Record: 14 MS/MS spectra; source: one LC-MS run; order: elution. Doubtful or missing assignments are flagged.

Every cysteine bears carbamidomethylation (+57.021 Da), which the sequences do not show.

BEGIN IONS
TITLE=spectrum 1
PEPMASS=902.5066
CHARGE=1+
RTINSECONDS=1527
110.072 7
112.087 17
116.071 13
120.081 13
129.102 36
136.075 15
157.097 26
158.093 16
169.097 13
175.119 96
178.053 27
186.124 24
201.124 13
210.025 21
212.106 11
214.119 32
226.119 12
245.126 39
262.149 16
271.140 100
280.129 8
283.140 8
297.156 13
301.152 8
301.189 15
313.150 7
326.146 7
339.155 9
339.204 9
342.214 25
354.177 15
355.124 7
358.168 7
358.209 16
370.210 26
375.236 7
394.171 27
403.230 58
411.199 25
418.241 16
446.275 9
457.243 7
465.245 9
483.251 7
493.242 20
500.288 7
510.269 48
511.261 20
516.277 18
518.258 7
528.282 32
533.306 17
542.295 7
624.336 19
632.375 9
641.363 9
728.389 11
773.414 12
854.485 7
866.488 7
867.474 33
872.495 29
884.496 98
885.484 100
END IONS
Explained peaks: [(175.119, "y1 +R"), (262.149, "y2 +S"), (375.236, "y3 +L"), (446.275, "y4 +A"), (533.306, "y5 +S"), (632.375, "y6 +V"), (157.097, "b2 +GV"), (271.140, "b3 +N"), (370.210, "b4 +V"), (457.243, "b5 +S"), (528.282, "b6 +A"), (641.363, "b7 +L"), (728.389, "b8 +S"), (516.277, "y5-17"), (510.269, "b6-18"), (624.336, "b7-17"), (129.102, "a2"), (342.214, "a4"), (884.496, "precursor-18"), (885.484, "precursor-17"), (186.124, "VN-28 internal"), (201.124, "LS internal"), (214.119, "VN internal"), (283.140, "NVS-18 internal"), (301.152, "NVS internal"), (112.087, "R-17 immonium")]
ID: GVNVSALSR
P(correct): 99%
Next best: none

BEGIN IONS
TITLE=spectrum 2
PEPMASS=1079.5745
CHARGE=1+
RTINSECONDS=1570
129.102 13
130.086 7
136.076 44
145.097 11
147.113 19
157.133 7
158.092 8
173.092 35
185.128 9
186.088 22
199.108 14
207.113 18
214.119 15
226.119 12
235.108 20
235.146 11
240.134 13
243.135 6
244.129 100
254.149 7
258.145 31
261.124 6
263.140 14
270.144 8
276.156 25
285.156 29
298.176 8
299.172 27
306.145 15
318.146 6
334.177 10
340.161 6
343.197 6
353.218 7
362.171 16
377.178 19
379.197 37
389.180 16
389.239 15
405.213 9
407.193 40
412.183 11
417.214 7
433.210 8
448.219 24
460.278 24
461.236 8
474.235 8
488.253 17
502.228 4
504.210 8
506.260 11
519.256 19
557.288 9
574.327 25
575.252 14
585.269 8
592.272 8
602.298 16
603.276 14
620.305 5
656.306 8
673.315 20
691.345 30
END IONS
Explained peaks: [(147.113, "y1 +K"), (276.156, "y2 +E"), (389.239, "y3 +I"), (460.278, "y4 +A"), (574.327, "y5 +N"), (173.092, "b2 +TA"), (244.129, "b3 +A"), (407.193, "b4 +Y"), (506.260, "b5 +V"), (620.305, "b6 +N"), (691.345, "b7 +A"), (129.102, "y1-18"), (258.145, "y2-18"), (557.288, "y5-17"), (488.253, "b5-18"), (602.298, "b6-18"), (603.276, "b6-17"), (145.097, "a2"), (379.197, "a4"), (157.133, "AI-28 internal"), (158.092, "NA-28 internal"), (185.128, "AI internal"), (186.088, "NA internal"), (207.113, "AY-28 internal"), (214.119, "VN internal"), (235.108, "AY internal"), (235.146, "YV-28 internal"), (243.135, "IE internal"), (263.140, "YV internal"), (285.156, "VNA internal"), (299.172, "NAI internal"), (306.145, "AAY internal"), (334.177, "AYV internal"), (405.213, "AAYV internal"), (448.219, "AYVN internal"), (136.076, "Y immonium")]
ID: TAAYVNAIEK
P(correct): 99%
Next best: none

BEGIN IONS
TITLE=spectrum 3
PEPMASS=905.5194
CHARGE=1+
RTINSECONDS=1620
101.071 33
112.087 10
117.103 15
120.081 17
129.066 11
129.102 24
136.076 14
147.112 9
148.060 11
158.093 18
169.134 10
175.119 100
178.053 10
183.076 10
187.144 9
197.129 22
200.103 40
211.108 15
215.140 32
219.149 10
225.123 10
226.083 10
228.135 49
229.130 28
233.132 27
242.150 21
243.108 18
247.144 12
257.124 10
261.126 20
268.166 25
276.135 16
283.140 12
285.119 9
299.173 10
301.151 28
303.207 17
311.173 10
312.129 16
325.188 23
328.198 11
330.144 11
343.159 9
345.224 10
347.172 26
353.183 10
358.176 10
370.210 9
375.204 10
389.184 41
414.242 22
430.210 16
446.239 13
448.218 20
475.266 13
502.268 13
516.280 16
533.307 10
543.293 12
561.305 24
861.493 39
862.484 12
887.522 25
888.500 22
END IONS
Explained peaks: [(175.119, "y1 +R"), (345.224, "y3 +VA"), (215.140, "b2 +LT"), (414.242, "b4 +AQ"), (561.305, "b5 +F"), (475.266, "y4-17"), (543.293, "b5-18"), (187.144, "a2"), (533.307, "a5"), (887.522, "precursor-18"), (888.500, "precursor-17"), (283.140, "TAQ-18 internal"), (301.151, "TAQ internal"), (347.172, "AQF internal"), (375.204, "QFV internal"), (446.239, "AQFV internal"), (448.218, "TAQF internal"), (101.071, "Q immonium"), (112.087, "R-17 immonium"), (120.081, "F immonium")]
ID: LTAQFVAR
P(correct): 99%
Next best: none

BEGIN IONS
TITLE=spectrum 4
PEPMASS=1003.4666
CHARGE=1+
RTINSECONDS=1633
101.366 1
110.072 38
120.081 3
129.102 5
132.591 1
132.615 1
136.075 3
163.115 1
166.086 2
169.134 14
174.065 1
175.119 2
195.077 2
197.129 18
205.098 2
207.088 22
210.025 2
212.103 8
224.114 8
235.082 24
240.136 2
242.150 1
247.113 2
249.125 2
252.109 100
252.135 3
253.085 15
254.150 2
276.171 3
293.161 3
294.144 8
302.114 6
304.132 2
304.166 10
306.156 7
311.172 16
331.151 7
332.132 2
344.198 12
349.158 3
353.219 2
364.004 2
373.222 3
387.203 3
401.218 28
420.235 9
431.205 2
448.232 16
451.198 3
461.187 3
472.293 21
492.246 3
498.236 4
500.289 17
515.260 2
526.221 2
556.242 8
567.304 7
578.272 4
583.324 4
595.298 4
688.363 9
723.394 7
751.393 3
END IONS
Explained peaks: [(253.085, "y2 +M(+15.99)S"), (556.242, "y5 +FGV"), (252.109, "b2 +HN"), (349.158, "b3 +P"), (448.232, "b4 +V"), (595.298, "b5 +F"), (751.393, "b7 +GV"), (492.246, "y5-64"), (688.363, "y7-64"), (431.205, "b4-17"), (578.272, "b5-17"), (224.114, "a2"), (420.235, "a4"), (567.304, "a5"), (723.394, "a7"), (304.132, "GVM(+15.99) internal"), (304.166, "VFG internal"), (311.172, "NPV internal"), (344.198, "PVF internal"), (401.218, "PVFG internal"), (451.198, "FGVM(+15.99) internal"), (500.289, "PVFGV internal"), (110.072, "H immonium"), (120.081, "F immonium")]
ID: HNPVFGVM(+15.99)S
P(correct): 98%
Next best: none

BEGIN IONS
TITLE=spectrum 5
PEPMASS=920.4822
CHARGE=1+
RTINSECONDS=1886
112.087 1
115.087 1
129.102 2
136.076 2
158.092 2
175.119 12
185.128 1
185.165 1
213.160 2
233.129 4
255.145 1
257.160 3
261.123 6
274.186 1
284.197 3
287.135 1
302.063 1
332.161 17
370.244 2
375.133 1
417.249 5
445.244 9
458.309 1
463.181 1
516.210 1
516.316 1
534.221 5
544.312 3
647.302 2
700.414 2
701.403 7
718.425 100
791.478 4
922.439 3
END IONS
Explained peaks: [(175.119, "y1 +R"), (274.186, "y2 +V"), (458.309, "y4 +AL"), (718.425, "y6 +PY"), (463.181, "b4"), (534.221, "b5 +A"), (647.302, "b6 +L"), (701.403, "y6-17"), (516.210, "b5-18"), (185.128, "AL internal"), (185.165, "LV-28 internal"), (213.160, "LV internal"), (233.129, "PY-28 internal"), (261.123, "PY internal"), (284.197, "ALV internal"), (332.161, "PYA internal"), (445.244, "PYAL internal"), (544.312, "PYALV internal"), (112.087, "R-17 immonium"), (136.076, "Y immonium")]
ID: SDPYALVR
P(correct): 99%
Next best: none

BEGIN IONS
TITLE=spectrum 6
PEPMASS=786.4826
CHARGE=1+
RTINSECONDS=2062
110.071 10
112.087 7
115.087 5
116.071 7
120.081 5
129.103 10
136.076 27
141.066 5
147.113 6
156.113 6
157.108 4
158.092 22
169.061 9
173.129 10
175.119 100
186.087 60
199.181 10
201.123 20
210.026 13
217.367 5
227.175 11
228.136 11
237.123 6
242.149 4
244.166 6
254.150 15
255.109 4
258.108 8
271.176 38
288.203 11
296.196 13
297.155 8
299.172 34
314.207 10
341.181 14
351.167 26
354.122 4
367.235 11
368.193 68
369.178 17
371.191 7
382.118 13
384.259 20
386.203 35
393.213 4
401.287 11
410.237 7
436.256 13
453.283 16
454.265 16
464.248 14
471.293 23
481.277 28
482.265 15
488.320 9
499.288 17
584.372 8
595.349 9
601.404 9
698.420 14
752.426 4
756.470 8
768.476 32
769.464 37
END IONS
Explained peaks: [(175.119, "y1 +R"), (288.203, "y2 +L"), (401.287, "y3 +L"), (488.320, "y4 +S"), (601.404, "y5 +L"), (186.087, "b2 +AN"), (299.172, "b3 +L"), (386.203, "b4 +S"), (499.288, "b5 +L"), (157.108, "y1-18"), (471.293, "y4-17"), (584.372, "y5-17"), (698.420, "y6-17"), (368.193, "b4-18"), (369.178, "b4-17"), (481.277, "b5-18"), (482.265, "b5-17"), (595.349, "b6-17"), (158.092, "a2"), (271.176, "a3"), (768.476, "precursor-18"), (769.464, "precursor-17"), (173.129, "LS-28 internal"), (199.181, "LL-28 internal"), (201.123, "LS internal"), (227.175, "LL internal"), (228.136, "NL internal"), (296.196, "LSL-18 internal"), (314.207, "LSL internal"), (112.087, "R-17 immonium")]
ID: ANLSLLR
P(correct): 99%
Next best: none

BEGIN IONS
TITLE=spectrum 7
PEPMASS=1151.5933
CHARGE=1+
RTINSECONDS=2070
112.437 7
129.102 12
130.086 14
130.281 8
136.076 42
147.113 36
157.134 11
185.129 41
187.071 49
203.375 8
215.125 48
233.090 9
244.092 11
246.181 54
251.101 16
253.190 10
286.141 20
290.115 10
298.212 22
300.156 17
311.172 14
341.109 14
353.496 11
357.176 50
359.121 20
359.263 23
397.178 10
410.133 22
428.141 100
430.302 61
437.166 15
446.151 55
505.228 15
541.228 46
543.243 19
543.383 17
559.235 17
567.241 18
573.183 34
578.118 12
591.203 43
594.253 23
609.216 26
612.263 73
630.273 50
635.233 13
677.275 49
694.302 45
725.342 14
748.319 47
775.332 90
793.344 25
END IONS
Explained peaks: [(147.113, "y1 +K"), (246.181, "y2 +V"), (359.263, "y3 +I"), (430.302, "y4 +A"), (543.383, "y5 +L"), (251.101, "b2 +YS"), (437.166, "b4 +GE"), (609.216, "b6 +GD"), (793.344, "b8 +LA"), (129.102, "y1-18"), (591.203, "b6-18"), (775.332, "b8-18"), (244.092, "GEG internal"), (286.141, "GDL internal"), (298.212, "LAI internal"), (300.156, "DLA internal"), (357.176, "GDLA internal"), (359.121, "GEGD internal"), (136.076, "Y immonium")]
ID: YSGEGDLAIVK
P(correct): 99%
Next best: none

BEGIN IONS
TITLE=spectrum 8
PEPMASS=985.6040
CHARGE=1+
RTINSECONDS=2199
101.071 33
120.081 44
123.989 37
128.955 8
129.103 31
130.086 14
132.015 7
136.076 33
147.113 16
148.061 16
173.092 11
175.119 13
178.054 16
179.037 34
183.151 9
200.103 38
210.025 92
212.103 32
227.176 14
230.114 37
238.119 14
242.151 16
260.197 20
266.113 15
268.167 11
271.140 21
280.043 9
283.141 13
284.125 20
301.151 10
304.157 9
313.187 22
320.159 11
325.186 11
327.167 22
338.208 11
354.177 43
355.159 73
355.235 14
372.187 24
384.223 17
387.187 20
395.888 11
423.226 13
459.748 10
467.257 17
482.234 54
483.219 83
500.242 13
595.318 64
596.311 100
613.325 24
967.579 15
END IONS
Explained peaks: [(147.113, "y1 +K"), (260.197, "y2 +L"), (230.114, "b2 +QT"), (301.151, "b3 +A"), (372.187, "b4 +A"), (500.242, "b5 +Q"), (613.325, "b6 +L"), (129.103, "y1-18"), (354.177, "b4-18"), (355.159, "b4-17"), (482.234, "b5-18"), (483.219, "b5-17"), (595.318, "b6-18"), (101.071, "a1"), (173.092, "TA internal"), (200.103, "AQ internal"), (227.176, "LI internal"), (242.151, "QL internal"), (271.140, "AAQ internal"), (313.187, "AQL internal"), (355.235, "QLI internal"), (384.223, "AAQL internal")]
ID: QTAAQLILK
P(correct): 99%
Next best: none

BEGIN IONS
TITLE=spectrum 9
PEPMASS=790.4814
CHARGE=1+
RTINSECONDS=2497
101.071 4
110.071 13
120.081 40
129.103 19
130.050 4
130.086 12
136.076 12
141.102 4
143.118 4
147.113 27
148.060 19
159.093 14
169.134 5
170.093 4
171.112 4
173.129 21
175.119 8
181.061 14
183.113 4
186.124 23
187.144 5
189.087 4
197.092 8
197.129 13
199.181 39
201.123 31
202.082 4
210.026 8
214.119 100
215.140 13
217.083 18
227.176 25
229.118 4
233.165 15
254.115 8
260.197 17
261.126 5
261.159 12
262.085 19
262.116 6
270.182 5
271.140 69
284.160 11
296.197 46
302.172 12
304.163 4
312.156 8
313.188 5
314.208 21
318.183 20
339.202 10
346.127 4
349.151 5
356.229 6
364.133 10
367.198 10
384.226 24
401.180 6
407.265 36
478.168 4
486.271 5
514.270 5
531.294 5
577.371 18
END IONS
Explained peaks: [(147.113, "y1 +K"), (260.197, "y2 +L"), (407.265, "y3 +F"), (577.371, "y5 +GI"), (214.119, "b2 +NV"), (271.140, "b3 +G"), (384.226, "b4 +I"), (531.294, "b5 +F"), (129.103, "y1-18"), (367.198, "b4-17"), (514.270, "b5-17"), (186.124, "a2"), (356.229, "a4"), (270.182, "VGI internal"), (318.183, "GIF internal"), (120.081, "F immonium")]
ID: NVGIFLK
P(correct): 99%
Next best: none

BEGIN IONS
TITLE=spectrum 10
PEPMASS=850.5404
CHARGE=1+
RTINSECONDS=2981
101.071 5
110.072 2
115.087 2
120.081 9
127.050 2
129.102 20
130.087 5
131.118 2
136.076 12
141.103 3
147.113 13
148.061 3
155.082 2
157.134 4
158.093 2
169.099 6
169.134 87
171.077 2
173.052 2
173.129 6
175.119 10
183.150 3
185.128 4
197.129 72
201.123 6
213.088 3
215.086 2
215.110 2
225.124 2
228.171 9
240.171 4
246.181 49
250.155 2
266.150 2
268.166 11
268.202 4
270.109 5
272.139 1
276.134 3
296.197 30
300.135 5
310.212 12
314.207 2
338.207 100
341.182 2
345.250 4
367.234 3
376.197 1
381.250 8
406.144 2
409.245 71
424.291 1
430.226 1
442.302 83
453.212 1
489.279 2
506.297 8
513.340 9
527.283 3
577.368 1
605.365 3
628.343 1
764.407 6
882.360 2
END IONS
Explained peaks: [(147.113, "y1 +K"), (246.181, "y2 +V"), (345.250, "y3 +V"), (442.302, "y4 +P"), (513.340, "y5 +A"), (225.124, "b2 +(-17.03)-QI"), (338.207, "b3 +L"), (409.245, "b4 +A"), (506.297, "b5 +P"), (605.365, "b6 +V"), (129.102, "y1-18"), (228.171, "y2-18"), (424.291, "y4-18"), (197.129, "a2"), (310.212, "a3"), (381.250, "a4"), (577.368, "a6"), (141.103, "AP-28 internal"), (157.134, "LA-28 internal"), (169.099, "AP internal"), (185.128, "LA internal"), (268.166, "APV internal"), (296.197, "PVV internal"), (367.234, "APVV internal"), (101.071, "Q immonium")]
ID: (-17.03)-QILAPVVK
P(correct): 50%
Next best: (-17.03)-QLLAPVVK (50%)
The I/L forms fit the peaks equally well.

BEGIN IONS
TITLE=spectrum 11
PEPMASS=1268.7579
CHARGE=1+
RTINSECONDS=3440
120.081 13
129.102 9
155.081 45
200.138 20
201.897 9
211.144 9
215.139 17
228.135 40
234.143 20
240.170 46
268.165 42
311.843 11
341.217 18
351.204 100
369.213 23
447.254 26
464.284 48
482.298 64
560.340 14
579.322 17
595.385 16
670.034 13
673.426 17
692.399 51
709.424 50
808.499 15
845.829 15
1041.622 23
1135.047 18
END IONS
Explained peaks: [(234.143, "y2 +SK"), (447.254, "y4 +NV"), (560.340, "y5 +L"), (673.426, "y6 +L"), (1041.622, "y10"), (228.135, "b2 +NI"), (709.424, "b7"), (129.102, "y1-18"), (579.322, "b6-17"), (692.399, "b7-17"), (200.138, "a2"), (268.165, "IPG internal"), (341.217, "LLN internal"), (369.213, "PGIT internal"), (482.298, "PGITL internal"), (595.385, "PGITLL internal")]
ID: NIPGITLLNVSK
P(correct): 90%
Next best: none

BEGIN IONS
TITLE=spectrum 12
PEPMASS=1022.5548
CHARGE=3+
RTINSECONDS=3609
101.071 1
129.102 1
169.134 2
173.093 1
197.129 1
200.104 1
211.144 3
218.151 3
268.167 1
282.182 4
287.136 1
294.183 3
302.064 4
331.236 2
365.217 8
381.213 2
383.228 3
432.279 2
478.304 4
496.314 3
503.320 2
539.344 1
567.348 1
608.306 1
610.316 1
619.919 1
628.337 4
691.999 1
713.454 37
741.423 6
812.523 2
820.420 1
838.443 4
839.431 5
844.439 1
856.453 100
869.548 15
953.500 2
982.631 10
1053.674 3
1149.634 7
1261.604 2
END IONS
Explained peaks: [(218.151, "y2 +AK"), (331.236, "y3 +I"), (432.279, "y4 +T"), (503.320, "y5 +A"), (713.454, "y7 +PL"), (812.523, "y8 +V"), (869.548, "y9 +G"), (982.631, "y10 +L"), (1053.674, "y11 +A"), (628.337, "b6"), (741.423, "b7 +L"), (856.453, "b8 +D"), (953.500, "b9 +P"), (1149.634, "b11 +PV"), (820.420, "b17^2"), (129.102, "y1-18"), (838.443, "b8-18"), (839.431, "b8-17"), (610.316, "b12-17^2"), (169.134, "PV-28 internal"), (173.093, "TA internal"), (197.129, "PV internal"), (200.104, "AQ internal"), (211.144, "PL internal"), (282.182, "PLA internal"), (287.136, "SAQ internal"), (294.183, "PPV internal"), (381.213, "PPVS internal"), (383.228, "PLAT internal"), (496.314, "PLATI internal"), (567.348, "PLATIA internal"), (101.071, "Q immonium")]
ID: RPSSSILDPPVSSGTASSSAQALGVPLATIAK
P(correct): 90%
Next best: none

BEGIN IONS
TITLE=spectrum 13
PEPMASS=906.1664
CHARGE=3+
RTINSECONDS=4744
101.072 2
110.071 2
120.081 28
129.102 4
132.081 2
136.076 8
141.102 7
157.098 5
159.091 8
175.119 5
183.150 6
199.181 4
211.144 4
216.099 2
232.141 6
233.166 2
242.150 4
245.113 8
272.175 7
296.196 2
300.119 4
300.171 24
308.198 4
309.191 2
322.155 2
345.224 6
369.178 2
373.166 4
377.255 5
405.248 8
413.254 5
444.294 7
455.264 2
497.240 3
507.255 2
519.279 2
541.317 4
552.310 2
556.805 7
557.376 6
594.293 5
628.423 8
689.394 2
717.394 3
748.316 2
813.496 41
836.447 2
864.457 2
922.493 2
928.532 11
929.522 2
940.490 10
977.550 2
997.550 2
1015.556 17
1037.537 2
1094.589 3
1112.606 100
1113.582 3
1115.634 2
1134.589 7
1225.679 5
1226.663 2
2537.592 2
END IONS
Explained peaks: [(175.119, "y1 +R"), (232.141, "y2 +G"), (345.224, "y3 +L"), (444.294, "y4 +V"), (557.376, "y5 +L"), (628.423, "y6 +A"), (813.496, "y8 +GQ"), (928.532, "y9 +D"), (1015.556, "y10 +S"), (1112.606, "y11 +P"), (556.805, "y11^2"), (1225.679, "y12 +L"), (300.171, "b2 +LW"), (413.254, "b3 +L"), (541.317, "b4 +Q"), (940.490, "b9"), (1037.537, "b10 +P"), (1134.589, "b11 +P"), (997.550, "y10-18"), (1094.589, "y11-18"), (922.493, "b9-18"), (272.175, "a2"), (183.150, "PI-28 internal"), (211.144, "PI internal"), (216.099, "QS internal"), (242.150, "LQ internal"), (300.119, "PSD internal"), (308.198, "PPI internal"), (405.248, "PPPI internal"), (455.264, "PPIF internal"), (507.255, "PTGGPP internal"), (101.072, "Q immonium"), (120.081, "F immonium"), (159.091, "W immonium")]
ID: LWLQSPTGGPPPIFLPSDGQALVLGR
P(correct): 99%
Next best: none

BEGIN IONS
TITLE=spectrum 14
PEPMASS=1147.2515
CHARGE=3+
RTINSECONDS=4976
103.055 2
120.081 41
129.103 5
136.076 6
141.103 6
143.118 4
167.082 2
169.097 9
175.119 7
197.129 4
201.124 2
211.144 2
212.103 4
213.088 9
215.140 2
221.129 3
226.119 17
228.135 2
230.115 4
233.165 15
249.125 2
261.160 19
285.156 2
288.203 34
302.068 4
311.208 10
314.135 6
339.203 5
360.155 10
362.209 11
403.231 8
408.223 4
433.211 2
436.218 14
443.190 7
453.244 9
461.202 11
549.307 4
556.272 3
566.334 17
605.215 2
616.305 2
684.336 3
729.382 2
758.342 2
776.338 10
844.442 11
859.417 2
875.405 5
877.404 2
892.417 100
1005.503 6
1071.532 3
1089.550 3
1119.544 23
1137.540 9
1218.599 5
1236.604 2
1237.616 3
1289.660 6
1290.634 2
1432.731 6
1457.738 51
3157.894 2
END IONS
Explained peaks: [(175.119, "y1 +R"), (288.203, "y2 +L"), (403.231, "y3 +D"), (892.417, "y7"), (1005.503, "y8 +I"), (1119.544, "y9 +N"), (1289.660, "y11 +GI"), (1457.738, "y13 +PA"), (729.382, "y13^2"), (261.160, "b2 +FL"), (362.209, "b3 +T"), (1137.540, "b10"), (1236.604, "b11 +V"), (556.272, "b5-18"), (1218.599, "b11-18"), (1432.731, "b13-18"), (233.165, "a2"), (141.103, "PA-28 internal"), (169.097, "PA internal"), (197.129, "LT-18 internal"), (201.124, "SL internal"), (211.144, "IP internal"), (212.103, "PN internal"), (213.088, "PD internal"), (215.140, "LT internal"), (221.129, "FT-28 internal"), (226.119, "PAG internal"), (228.135, "IN internal"), (249.125, "FT internal"), (285.156, "GIN internal"), (314.135, "TPD internal"), (339.203, "GIPA internal"), (360.155, "PDF internal"), (453.244, "PAGIN internal"), (461.202, "TPDF internal"), (566.334, "PAGINI internal"), (120.081, "F immonium"), (136.076, "Y immonium"), (1237.616, "b11 13C")]
ID: FLTPDFTSLDVLTFAGSGIPAGINIPNYDDLR
P(correct): 90%
Next best: none

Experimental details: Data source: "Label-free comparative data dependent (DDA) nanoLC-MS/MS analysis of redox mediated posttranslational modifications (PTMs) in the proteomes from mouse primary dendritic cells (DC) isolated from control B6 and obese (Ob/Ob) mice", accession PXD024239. Species: Mus musculus. The study asks whether obesity and type 2 diabetes-like metabolic conditions increase glycation, glycoxidation and carbonylation of proteins in antigen presenting cells. Dendritic cells were isolated from leptin-deficient Ob/Ob mice and age-matched C57BL/6 controls in biological triplicates, and label-free bottom-up proteomics mapped redox-mediated post-translational modifications. Protease used: trypsin. For these measurements the instrument was Q Exactive HF.